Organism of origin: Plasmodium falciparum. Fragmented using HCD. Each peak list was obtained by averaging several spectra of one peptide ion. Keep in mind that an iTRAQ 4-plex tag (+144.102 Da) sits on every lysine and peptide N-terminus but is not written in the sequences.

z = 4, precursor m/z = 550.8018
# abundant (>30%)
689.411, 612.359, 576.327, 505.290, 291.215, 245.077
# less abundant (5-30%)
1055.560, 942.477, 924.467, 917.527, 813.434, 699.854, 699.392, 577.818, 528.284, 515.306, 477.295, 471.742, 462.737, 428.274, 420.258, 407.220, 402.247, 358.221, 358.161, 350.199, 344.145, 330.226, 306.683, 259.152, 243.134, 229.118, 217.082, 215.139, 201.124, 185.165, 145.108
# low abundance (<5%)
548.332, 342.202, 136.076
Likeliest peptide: NVFAIIDEVIENSPSHK
Est. probability: 99%
Mods: only the fixed ones
Theoretical neutral mass: 2199.1779 Da
Explained intensity: 94%
Cleavages seen: 16 of 16
Order taken from the database: none
Labelled peaks:
576.327: b4
689.411: b5
612.359: y4
505.290: b3
291.215: y1
245.077: internal-DE
358.221: b2
528.284: y8²⁺
428.274: y2
229.118: internal-ID
344.145: internal-DEV
471.742: y7²⁺
813.434: y6
942.477: y7
699.392: y5
462.737: y7-H2O²⁺
259.152: b1
306.683: y4²⁺
243.134: internal-IE
217.082: internal-DE-CO
515.306: y3
201.124: internal-ID-CO
477.295: a3
407.220: y6²⁺
215.139: internal-IE-CO
917.527: b7
358.161: internal-IDE
350.199: y5²⁺
1055.560: y8
924.467: y7-H2O
330.226: a2
699.854: y11²⁺
577.818: y9²⁺
145.108: whole tag
548.332: a4
342.202: internal-IID